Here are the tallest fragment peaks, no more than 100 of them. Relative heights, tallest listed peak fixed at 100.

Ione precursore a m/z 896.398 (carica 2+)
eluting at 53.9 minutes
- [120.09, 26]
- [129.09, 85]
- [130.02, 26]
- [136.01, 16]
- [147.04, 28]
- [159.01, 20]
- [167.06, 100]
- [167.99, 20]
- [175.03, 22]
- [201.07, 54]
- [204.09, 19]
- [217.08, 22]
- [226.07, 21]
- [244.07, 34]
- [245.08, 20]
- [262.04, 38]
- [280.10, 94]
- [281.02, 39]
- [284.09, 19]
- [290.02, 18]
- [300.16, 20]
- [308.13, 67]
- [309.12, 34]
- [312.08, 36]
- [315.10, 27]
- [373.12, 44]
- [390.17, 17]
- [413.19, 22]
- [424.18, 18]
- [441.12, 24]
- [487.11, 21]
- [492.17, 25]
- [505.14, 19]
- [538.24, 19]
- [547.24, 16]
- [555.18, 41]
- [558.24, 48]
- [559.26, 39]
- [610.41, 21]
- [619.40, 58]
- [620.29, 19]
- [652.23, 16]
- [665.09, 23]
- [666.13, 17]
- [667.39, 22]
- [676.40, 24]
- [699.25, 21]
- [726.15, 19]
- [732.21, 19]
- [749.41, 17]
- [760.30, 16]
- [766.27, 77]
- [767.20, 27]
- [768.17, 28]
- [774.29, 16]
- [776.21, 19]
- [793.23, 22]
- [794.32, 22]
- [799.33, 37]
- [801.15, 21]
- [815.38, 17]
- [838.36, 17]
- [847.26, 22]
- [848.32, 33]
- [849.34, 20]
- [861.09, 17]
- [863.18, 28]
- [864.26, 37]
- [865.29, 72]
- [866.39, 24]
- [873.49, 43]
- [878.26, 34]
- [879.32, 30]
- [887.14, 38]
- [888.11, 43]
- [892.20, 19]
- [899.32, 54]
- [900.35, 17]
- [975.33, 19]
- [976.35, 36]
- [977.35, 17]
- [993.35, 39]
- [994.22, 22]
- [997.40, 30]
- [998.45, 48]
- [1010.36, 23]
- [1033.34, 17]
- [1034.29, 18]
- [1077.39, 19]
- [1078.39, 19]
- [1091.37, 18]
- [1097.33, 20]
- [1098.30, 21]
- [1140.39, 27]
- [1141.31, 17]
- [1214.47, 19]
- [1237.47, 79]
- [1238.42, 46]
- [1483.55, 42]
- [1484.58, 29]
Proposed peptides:
* (-17.03)-QEAENPFQVTC(+57.02)DKDK [confident]
Explained intensity: 35%
Cleavages seen: 12 of 14
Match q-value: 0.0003
Observed mass: 1790.781 Da
Residues the ladder does not order: Q1-A3
Ion assignments: y1-H2O at 129.09, y10 at 1237.47, y6 at 766.27, y7 at 865.29, y10++ at 619.40, y10 isotope at 1238.42, p-NH3++ at 888.11, b5 at 555.18, y8 at 993.35, y2 at 262.04, p-H2O++ at 887.14, b7 at 799.33, b3 at 312.08, y1 at 147.04, y6 isotope at 767.20, y9 at 1140.39, imm(F) at 120.09, y7 isotope at 866.39, y11++ at 676.40, b4 at 441.12, y5 at 665.09, y7-H2O at 847.26, y8 isotope at 994.22, a3 at 284.09, y8-H2O at 975.33, y4 at 505.14, b4-NH3 or y7-H2O++ at 424.18, y3 at 390.17, y9 isotope at 1141.31, b6 at 652.23

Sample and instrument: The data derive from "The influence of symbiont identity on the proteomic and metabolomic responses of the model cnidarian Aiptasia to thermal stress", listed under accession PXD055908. Biological source: Exaiptasia diaphana. The study asks how the identity of the dinoflagellate symbiont (native Breviolum minutum versus non-native Symbiodinium microadriaticum or Durusdinium trenchii) shapes the host proteome and metabolome response of the anemone Aiptasia to heat stress. Inoculated anemones were kept at control temperature or ramped to 32 °C, with 5 replicate jars per symbiont and temperature, and the host fraction was analysed. Experimental condition: material: host tissue fraction (symbionts removed). Protease: trypsin. Instrument: Orbitrap Fusion Lumos; fragmentation: HCD. The fragment scans are low resolution (about ±0.5 m/z).